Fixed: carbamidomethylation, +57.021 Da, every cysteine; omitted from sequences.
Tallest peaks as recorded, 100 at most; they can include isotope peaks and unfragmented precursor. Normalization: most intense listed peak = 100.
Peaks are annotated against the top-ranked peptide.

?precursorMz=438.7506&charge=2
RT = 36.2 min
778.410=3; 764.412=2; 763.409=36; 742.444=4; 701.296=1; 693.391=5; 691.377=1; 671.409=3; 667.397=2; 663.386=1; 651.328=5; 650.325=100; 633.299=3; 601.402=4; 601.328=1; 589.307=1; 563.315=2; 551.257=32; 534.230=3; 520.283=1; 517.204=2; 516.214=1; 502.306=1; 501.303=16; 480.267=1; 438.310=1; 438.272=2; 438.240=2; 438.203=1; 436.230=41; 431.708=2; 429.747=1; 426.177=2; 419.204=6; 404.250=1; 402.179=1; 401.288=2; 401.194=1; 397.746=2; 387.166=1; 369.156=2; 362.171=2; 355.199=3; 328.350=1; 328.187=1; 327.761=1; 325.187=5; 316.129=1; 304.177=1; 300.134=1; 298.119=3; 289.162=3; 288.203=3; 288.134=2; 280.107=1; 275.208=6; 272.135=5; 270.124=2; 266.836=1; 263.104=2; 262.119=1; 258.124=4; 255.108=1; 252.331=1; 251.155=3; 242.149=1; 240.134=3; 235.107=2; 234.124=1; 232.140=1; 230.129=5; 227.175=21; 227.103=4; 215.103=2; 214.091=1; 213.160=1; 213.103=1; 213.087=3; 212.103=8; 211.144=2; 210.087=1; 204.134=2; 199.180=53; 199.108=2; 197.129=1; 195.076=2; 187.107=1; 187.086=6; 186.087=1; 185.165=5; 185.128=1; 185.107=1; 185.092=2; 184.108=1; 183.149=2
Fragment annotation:
ion	m/z
y2	289.162
y3	436.230
y4	551.257
y5	650.325
y6	763.409
b2	227.175
y2-NH3	272.135
y3-NH3	419.204
y4-NH3	534.230
y5-NH3	633.299
a2	199.180
prec-H2O++	429.747
internal LV-CO	185.165
internal VD-CO	187.107
internal LV	213.160
internal VD	215.103
internal FN-CO	234.124
internal DF-CO	235.107
internal FN	262.119
internal DF	263.104
internal LVD	328.187
internal VDF	362.171
y5 iso1	651.328
y6 iso1	764.412
ID: ILVDFNR
Conf.: very high, 99%
Modifications: none; Calculated mass: 875.4865 Da; Backbone bonds with an ion: 5 of 6; Protein match: Glutamate synthase [NADH] (CTHT_0008270, G0S005); Protein positions: 1532-1538; Organism: Chaetomium thermophilum; Order not shown by the fragments: N6-R7

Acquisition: Organism of origin: Thermochaetoides thermophila. Protein digestion was performed with trypsin. Spectra were acquired by HCD fragmentation; the instrument was Orbitrap Fusion Lumos.